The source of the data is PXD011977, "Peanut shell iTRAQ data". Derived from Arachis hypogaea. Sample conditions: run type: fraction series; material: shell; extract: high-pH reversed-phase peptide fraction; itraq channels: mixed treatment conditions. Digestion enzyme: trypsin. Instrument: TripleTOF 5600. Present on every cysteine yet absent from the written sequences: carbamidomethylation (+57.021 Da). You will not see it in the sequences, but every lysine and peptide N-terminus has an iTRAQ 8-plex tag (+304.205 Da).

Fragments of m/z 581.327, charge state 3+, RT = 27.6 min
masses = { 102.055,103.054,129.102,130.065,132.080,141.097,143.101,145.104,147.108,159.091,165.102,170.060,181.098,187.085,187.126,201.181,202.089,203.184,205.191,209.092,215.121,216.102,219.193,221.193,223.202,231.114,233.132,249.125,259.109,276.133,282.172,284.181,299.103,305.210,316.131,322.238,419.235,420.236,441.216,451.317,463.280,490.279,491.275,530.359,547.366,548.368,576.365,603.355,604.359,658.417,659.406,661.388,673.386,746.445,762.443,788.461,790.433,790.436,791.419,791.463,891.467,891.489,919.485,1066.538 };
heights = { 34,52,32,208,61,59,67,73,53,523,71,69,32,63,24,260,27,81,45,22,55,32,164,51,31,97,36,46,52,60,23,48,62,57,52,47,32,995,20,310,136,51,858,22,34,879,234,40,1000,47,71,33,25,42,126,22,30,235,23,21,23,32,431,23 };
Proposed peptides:
  DALWEFQPK - 0.99
Modified residues: only the fixed ones | Elemental formula: C68[13C]14H124N18[15N]2O21 | Monoisotopic mass: 1740.9660 Da | Share of listed intensity explained: 71% | Bond coverage: 8 of 8 | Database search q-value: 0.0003 | Precursor neutral mass: 1740.959 Da | Residues whose order the peaks leave open: none
Annotated peaks:
y1: 451.317
y2: 548.368
b1: 420.236
b2: 491.275
b3: 604.359
b4: 790.436
b5: 919.485
b6: 1066.538
y2-H2O: 530.359
y3-H2O: 658.417
y3-NH3: 659.406
a2: 463.280
a3: 576.365
a4: 762.443
a5: 891.489
internal-FQ: 276.133
Imm-E: 102.055
Imm-W: 159.091
cleaved tag: 305.210